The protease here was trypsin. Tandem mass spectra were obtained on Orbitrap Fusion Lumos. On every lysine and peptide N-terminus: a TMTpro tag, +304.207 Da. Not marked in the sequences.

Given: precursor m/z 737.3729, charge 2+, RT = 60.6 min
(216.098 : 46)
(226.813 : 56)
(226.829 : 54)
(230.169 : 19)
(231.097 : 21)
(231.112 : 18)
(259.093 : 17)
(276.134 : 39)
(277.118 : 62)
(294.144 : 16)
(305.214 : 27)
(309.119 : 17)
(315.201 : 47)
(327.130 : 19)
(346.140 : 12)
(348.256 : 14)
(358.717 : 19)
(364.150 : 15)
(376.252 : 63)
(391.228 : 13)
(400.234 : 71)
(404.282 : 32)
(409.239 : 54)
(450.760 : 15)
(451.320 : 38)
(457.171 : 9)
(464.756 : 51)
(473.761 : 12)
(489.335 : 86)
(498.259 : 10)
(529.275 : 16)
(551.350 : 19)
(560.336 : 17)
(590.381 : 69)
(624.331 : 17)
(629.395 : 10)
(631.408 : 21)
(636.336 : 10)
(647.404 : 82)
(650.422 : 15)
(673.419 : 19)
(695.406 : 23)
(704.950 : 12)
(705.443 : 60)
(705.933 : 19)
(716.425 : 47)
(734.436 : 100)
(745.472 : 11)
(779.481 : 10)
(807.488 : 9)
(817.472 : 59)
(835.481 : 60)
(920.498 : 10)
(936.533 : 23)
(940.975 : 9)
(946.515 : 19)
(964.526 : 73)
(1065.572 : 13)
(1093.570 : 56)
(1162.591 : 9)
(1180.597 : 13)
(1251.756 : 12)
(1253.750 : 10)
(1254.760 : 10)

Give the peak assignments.
294.144 is y(2), 376.252 is b(1), 489.335 is b(2), 590.381 is b(3), 647.404 is b(4), 734.436 is b(5), 835.481 is b(6), 964.526 is b(7), 1093.570 is b(8), 1180.597 is b(9), 276.134 is y(2)-H2O, 277.118 is y(2)-NH3, 364.150 is y(3)-NH3, 629.395 is b(4)-H2O, 716.425 is b(5)-H2O, 817.472 is b(6)-H2O, 946.515 is b(7)-H2O, 1162.591 is b(9)-H2O, 348.256 is a(1), 807.488 is a(6), 936.533 is a(7), 1065.572 is a(8), 216.098 is int SQ, 231.097 is int TE, 259.093 is int EE, 305.214 is tag ion

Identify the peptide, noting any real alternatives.
  ALTGSTEESQF	near certain

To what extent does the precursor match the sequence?
Calculated m/z 737.3732 implies an error of -0.5 ppm.

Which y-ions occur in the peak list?
y2.

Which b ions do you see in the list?
b1, b2, b3, b4, b5, b6, b7, b8 and b9.

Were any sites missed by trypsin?
Zero.